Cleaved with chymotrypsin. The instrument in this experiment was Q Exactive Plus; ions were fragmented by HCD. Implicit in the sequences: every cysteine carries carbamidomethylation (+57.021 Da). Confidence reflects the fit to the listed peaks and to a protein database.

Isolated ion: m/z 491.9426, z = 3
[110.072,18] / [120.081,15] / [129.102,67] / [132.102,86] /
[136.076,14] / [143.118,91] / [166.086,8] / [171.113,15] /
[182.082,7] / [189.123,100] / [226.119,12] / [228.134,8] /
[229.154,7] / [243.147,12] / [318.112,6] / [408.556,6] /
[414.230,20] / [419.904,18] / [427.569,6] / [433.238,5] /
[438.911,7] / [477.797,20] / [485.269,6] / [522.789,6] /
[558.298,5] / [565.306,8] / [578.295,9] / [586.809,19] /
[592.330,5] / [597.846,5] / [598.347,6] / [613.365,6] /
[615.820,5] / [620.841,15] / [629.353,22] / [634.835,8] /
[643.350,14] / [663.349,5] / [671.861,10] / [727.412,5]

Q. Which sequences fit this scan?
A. KNKLENKMEGIGL
Estimated confidence: 0.99

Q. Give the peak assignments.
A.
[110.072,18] ? / [120.081,15] ? / [129.102,67] ? / [132.102,86] y1 /
[136.076,14] ? / [143.118,91] ? / [166.086,8] ? / [171.113,15] y2-H2O /
[182.082,7] ? / [189.123,100] y2 / [226.119,12] b2-NH3 / [228.134,8] int(GIG) /
[229.154,7] ? / [243.147,12] b2 / [318.112,6] int(MEG) / [408.556,6] ? /
[414.230,20] ? / [419.904,18] ? / [427.569,6] ? / [433.238,5] ? /
[438.911,7] ? / [477.797,20] ? / [485.269,6] int(NKLE) / [522.789,6] ? /
[558.298,5] b9++ / [565.306,8] ? / [578.295,9] b10-NH3++ / [586.809,19] b10++ /
[592.330,5] ? / [597.846,5] ? / [598.347,6] ? / [613.365,6] b5 /
[615.820,5] ? / [620.841,15] ? / [629.353,22] ? / [634.835,8] b11-NH3++ /
[643.350,14] b11++ / [663.349,5] b12-NH3++ / [671.861,10] b12++ / [727.412,5] b6

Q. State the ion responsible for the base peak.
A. You are looking at y2 at m/z 189.123, which corresponds to the last 2 residues (GL), charge 1+.

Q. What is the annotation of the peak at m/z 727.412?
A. m/z 727.412 is assigned as b6, that is, the first 6 residues (KNKLEN), charge 1+.

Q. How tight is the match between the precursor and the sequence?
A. Theoretical m/z = 491.9413, thus error = +2.6 ppm.

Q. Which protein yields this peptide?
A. PRA1 family protein 3 (ARL6IP5, O75915), residues 145 to 157.